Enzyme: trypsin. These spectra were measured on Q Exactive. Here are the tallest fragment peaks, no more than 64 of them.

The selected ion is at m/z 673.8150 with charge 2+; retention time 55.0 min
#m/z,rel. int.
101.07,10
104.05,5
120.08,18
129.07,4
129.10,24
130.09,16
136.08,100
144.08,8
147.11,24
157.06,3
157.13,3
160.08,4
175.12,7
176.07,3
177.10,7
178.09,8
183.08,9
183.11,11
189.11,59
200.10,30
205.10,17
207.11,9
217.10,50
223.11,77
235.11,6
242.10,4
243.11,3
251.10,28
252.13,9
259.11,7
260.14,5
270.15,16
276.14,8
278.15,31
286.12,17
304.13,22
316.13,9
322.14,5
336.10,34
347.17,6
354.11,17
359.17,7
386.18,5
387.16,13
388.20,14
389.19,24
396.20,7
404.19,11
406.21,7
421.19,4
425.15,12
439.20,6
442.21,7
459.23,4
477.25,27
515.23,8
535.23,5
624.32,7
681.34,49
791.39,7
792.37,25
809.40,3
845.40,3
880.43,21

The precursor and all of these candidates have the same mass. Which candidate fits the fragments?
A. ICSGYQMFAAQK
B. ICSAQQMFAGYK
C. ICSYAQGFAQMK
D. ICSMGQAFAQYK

C, peptide ICSYAQGFAQMK. Matched b and y ions per candidate: 3 for A, 3 for B, 10 for C and 3 for D.

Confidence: confident, 99%
Explained peaks:
  101.07 imm(Q)
  104.05 imm(M)
  120.08 imm(F)
  129.10 y1-H2O
  130.09 y1-NH3
  136.08 imm(Y)
  147.11 y1
  177.10 int(GF-CO)
  189.11 a2
  200.10 int(AQ)
  205.10 int(GF)
  207.11 int(YA-CO)
  217.10 b2
  223.11 int(SY-CO)
  235.11 int(YA)
  251.10 int(SY)
  260.14 y2-H2O
  276.14 a3
  278.15 y2
  286.12 b3-H2O
  304.13 b3
  322.14 int(SYA)
  336.10 int(CSY-H2O)
  347.17 int(FAQ)
  354.11 int(CSY)
  388.20 y3-H2O
  389.19 y3-NH3
  404.19 int(AQGF)
  406.21 y3
  425.15 int(CSYA)
  477.25 y4
  624.32 y5
  681.34 y6
  792.37 y7-NH3
  809.40 y7
  880.43 y8